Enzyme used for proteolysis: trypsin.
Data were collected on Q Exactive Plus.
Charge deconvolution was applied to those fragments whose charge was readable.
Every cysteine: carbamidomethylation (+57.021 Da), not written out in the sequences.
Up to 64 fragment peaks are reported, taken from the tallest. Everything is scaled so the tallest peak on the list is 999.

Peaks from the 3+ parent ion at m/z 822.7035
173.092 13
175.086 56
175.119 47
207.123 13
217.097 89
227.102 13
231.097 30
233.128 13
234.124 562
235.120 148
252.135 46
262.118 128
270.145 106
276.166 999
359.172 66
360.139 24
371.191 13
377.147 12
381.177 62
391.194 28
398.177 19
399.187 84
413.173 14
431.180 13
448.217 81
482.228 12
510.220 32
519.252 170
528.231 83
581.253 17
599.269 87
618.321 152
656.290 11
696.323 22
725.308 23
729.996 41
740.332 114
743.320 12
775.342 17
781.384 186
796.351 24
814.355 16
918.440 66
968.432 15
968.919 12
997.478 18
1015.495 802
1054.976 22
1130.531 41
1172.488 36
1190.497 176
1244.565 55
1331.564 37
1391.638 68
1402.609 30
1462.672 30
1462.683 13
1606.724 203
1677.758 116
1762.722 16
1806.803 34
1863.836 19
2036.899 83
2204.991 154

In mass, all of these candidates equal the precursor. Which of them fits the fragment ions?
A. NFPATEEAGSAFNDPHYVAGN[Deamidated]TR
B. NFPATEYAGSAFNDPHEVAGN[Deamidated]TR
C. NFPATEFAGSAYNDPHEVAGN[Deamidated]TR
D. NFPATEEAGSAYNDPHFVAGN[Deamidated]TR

Choose A, NFPATEEAGSAFNDPHYVAGN[Deamidated]TR.

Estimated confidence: 99%
Fragment annotation: 175.12: y1, 276.17: y2, 391.19: y3, 448.22: y4, 519.25: y5, 618.32: y6, 781.38: y7, 918.44: y8, 1015.50: y9, 1130.53: y10, 1244.57: y11, 1391.64: y12, 696.32: y12^2, 1462.67: y13, 1606.72: y15, 1677.76: y16, 1806.80: y17, 968.43: y18^2, 2036.90: y19, 2204.99: y21, 262.12: b2, 359.17: b3, 997.48: y9-18, 234.12: a2, 173.09: int(AT), 207.12: int(PH-28), 231.10: int(TE), 235.12: int(PH), 252.14: int(PAT-18), 270.15: int(PAT), 360.14: int(TEE), 377.15: int(FND), 399.19: int(PATE), 431.18: int(ATEE), 528.23: int(PATEE), 599.27: int(PATEEA)